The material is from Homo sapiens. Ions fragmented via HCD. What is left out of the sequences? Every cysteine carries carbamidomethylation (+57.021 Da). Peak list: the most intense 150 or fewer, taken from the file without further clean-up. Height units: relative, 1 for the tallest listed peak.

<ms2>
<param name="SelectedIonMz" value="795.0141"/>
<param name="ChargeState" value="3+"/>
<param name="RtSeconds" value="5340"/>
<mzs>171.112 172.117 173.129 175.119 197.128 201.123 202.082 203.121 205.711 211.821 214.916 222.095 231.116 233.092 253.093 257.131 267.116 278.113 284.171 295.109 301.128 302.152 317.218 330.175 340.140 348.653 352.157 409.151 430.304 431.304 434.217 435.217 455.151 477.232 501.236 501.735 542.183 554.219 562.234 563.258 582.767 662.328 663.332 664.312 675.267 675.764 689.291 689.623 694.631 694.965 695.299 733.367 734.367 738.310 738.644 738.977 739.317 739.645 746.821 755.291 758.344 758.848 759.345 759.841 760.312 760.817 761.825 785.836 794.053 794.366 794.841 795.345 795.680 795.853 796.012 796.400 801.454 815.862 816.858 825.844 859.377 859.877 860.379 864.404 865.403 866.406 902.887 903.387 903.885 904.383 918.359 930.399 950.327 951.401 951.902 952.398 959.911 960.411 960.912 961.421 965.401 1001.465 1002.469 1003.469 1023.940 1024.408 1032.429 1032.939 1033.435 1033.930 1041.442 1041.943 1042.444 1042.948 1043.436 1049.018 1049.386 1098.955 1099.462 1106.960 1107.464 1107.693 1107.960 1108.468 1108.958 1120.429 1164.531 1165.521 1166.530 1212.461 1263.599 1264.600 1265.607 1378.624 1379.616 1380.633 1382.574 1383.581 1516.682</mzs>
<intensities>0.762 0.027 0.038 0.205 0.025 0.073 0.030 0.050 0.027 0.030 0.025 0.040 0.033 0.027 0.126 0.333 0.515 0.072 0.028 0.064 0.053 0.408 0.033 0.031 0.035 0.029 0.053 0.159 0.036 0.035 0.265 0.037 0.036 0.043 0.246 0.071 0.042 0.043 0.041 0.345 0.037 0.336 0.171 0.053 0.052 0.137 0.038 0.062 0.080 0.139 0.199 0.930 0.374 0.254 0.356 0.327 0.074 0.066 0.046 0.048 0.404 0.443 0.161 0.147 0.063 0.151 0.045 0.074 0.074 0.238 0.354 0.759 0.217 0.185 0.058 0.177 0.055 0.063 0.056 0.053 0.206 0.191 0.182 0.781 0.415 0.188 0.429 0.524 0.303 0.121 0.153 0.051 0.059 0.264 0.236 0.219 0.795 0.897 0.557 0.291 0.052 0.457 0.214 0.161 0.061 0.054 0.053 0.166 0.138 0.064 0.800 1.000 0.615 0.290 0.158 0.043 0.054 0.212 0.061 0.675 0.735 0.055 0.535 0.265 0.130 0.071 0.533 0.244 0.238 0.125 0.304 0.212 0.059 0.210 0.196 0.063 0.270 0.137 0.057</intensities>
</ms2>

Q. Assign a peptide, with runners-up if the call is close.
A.
* AVMYNSSDHDVYHMAVEMQR (prob. 99%)

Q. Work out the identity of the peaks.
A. b2 at 171.11; b2 isotope at 172.12; y1 at 175.12; internal NS at 202.08; internal VM-CO at 203.12; internal VM at 231.12; internal DH at 253.09; internal MY-CO at 267.12; internal YN at 278.11; internal MY at 295.11; internal YH at 301.13; b3 at 302.15; internal MYN at 409.15; y3 at 434.22; y3 isotope at 435.22; internal SDHD at 455.15; y8^2+ at 501.24; y8^2+ isotope at 501.74; b5-NH3 at 562.23; y4 at 563.26; y9^2+ at 582.77; y5 at 662.33; y5 isotope at 663.33; y17^3+ at 694.63; y17^3+ isotope at 694.97; y17^3+ 2nd isotope at 695.30; y6 at 733.37; y6 isotope at 734.37; y18^3+ at 738.31; y18^3+ isotope at 738.64; y18^3+ 2nd isotope at 738.98; y18^3+ 3rd isotope at 739.32; y12^2+ at 758.34; y12^2+ isotope at 758.85; y12^2+ 2nd isotope at 759.35; y12^2+ 3rd isotope at 759.84; b13^2+ at 760.31; y13^2+ at 815.86; b14^2+ at 825.84; y14^2+ at 859.38; y14^2+ isotope at 859.88; y14^2+ 2nd isotope at 860.38; y7 at 864.40; y7 isotope at 865.40; y7 2nd isotope at 866.41; y15^2+ at 902.89; y15^2+ isotope at 903.39; y15^2+ 2nd isotope at 903.89; y15^2+ 3rd isotope at 904.38; y16-NH3^2+ at 951.40; y16-NH3^2+ isotope at 951.90; y16-NH3^2+ 2nd isotope at 952.40; y16^2+ at 959.91; y16^2+ isotope at 960.41; y16^2+ 2nd isotope at 960.91; y16^2+ 3rd isotope at 961.42; y8 at 1001.47; y8 isotope at 1002.47; y8 2nd isotope at 1003.47; b18-NH3^2+ at 1032.43; y17-NH3^2+ at 1032.94; y17-NH3^2+ isotope at 1033.44; y17-NH3^2+ 2nd isotope at 1033.93; y17^2+ at 1041.44; y17^2+ isotope at 1041.94; y17^2+ 2nd isotope at 1042.44; y17^2+ 3rd isotope at 1042.95; y18^2+ at 1106.96; y18^2+ isotope at 1107.46; y18^2+ 2nd isotope at 1107.96; y18^2+ 3rd isotope at 1108.47; b10 at 1120.43; y9 at 1164.53; y10 at 1263.60; y10 isotope at 1264.60; y10 2nd isotope at 1265.61; y11 at 1378.62; y11 isotope at 1379.62; b12 at 1382.57; b12 isotope at 1383.58